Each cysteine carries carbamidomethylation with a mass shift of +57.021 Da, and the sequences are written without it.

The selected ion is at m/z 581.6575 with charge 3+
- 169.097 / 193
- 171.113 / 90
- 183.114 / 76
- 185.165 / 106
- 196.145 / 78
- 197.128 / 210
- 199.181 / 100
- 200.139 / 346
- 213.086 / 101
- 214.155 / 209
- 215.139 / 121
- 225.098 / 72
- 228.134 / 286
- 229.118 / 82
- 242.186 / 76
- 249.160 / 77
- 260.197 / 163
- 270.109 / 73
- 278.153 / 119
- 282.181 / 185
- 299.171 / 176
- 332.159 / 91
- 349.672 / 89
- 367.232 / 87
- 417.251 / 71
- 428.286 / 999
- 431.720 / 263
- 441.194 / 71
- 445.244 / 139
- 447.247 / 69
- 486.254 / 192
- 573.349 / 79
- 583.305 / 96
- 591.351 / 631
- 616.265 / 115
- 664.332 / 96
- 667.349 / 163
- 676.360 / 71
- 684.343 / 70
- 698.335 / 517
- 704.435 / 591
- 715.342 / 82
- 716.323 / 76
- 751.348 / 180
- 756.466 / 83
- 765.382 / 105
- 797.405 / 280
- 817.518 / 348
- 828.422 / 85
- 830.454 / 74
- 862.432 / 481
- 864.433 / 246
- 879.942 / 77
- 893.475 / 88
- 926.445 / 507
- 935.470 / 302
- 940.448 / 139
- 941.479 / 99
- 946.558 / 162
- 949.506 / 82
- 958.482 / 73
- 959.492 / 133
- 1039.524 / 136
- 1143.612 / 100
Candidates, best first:
1. LKEDPDVEIIYPAIK	near certain, 99%
Mods: none
Molecular formula: C81H131N17O25
Calculated monoisotopic mass: 1741.9502 Da
Intensity explained: 50%
Bond coverage: 10 of 14
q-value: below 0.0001
Organism: Aquifex aeolicus
Interpreted peaks: int PA at 169.097, int DP at 213.086, int VE at 229.118, b2 at 242.186, y2 at 260.197, int PAI at 282.181, int YPA at 332.159, b6++ at 349.672, y4 at 428.286, int PDVE at 441.194, int IYPA at 445.244, b4 at 486.254, b5 at 583.305, y5 at 591.351, b6 at 698.335, y6 at 704.435, b7 at 797.405, y7 at 817.518, b8 at 926.445, y8 at 946.558, b9 at 1039.524
Probably co-isolated: QIGIGVYDIHSPAIPTKEEMK (4+), giving y2 at 278.153, b3 at 299.171, y5 at 664.332, y6 at 765.382, y7 at 862.432, y10 at 1143.612

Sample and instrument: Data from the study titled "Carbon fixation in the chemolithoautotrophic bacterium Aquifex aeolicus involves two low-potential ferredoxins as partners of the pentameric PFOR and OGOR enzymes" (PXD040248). The sample derives from Aquifex aeolicus. Sample details: strain: VF5; material: cells; medium: SME mineral medium with thiosulfate under H2/CO2; time: late exponential phase; extract: total protein extract (5% SDS), S-Trap digestion. The protein sample was treated with trypsin for digestion. Spectra from Q Exactive, fragmentation method HCD.